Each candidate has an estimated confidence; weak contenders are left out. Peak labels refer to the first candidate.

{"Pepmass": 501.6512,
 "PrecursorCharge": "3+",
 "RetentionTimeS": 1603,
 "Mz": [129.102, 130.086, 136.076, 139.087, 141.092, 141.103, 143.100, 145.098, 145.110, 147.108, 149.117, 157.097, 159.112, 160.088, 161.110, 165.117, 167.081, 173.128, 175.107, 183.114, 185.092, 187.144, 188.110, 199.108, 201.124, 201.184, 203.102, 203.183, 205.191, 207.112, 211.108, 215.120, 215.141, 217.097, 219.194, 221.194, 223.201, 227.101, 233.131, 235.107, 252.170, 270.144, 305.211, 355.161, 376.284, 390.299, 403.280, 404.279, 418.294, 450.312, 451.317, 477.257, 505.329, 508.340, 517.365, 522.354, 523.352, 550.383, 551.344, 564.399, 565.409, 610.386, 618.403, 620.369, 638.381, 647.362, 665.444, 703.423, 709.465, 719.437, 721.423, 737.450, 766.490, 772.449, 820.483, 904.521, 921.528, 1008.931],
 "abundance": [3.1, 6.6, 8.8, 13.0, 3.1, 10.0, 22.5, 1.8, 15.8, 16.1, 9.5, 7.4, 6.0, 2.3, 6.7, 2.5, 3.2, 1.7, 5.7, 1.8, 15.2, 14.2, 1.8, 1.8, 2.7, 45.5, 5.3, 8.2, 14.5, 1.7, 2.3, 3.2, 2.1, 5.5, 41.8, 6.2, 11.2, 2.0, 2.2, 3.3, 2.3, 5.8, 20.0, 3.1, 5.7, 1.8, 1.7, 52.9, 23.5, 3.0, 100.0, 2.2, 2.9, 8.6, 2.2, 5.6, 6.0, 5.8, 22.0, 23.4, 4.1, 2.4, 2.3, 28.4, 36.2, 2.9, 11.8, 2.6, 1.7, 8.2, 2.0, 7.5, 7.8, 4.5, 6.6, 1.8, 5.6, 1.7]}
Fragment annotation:
* 451.32 = y1
* 564.40 = y2
* 665.44 = y3
* 766.49 = y4
* 404.28 = b1
* 551.34 = b2
* 638.38 = b3
* 737.45 = b4
* 620.37 = b3-H2O
* 719.44 = b4-H2O
* 820.48 = b5-H2O
* 921.53 = b6-H2O
* 376.28 = a1
* 523.35 = a2
* 610.39 = a3
* 173.13 = internal-VT-CO
* 175.11 = internal-TT-CO
* 183.11 = internal-VT-H2O
* 185.09 = internal-TT-H2O
* 201.12 = internal-VT
* 203.10 = internal-TT
* 207.11 = internal-FS-CO
* 217.10 = internal-FS-H2O
* 235.11 = internal-FS
* 305.21 = intact tag
Call: [iTRAQ8plex]-VFSVTTIK[iTRAQ8plex]
Probability correct: 99%
Molecular formula: C56[13C]14H119N15[15N]2O18
Theoretical neutral mass: 1501.9329 Da
Mass error: -0.8 ppm
Cleavages seen: 7 of 7

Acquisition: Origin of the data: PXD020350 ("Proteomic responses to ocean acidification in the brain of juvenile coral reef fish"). Sampled organism(s): Acanthochromis polyacanthus. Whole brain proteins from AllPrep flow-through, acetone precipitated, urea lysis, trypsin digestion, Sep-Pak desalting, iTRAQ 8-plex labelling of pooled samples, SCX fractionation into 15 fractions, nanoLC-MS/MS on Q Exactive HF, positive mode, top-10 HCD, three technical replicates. The sample: material: whole brain; time: juvenile, 5 weeks old; extract: protein, tryptic peptides, SCX fractionated; mixed channels: control and elevated CO2 (short-term, long-term, inter-generational) for sensitive and tolerant parental phenotypes. Proteins were cut into peptides with trypsin. The peptides were measured on Q Exactive HF.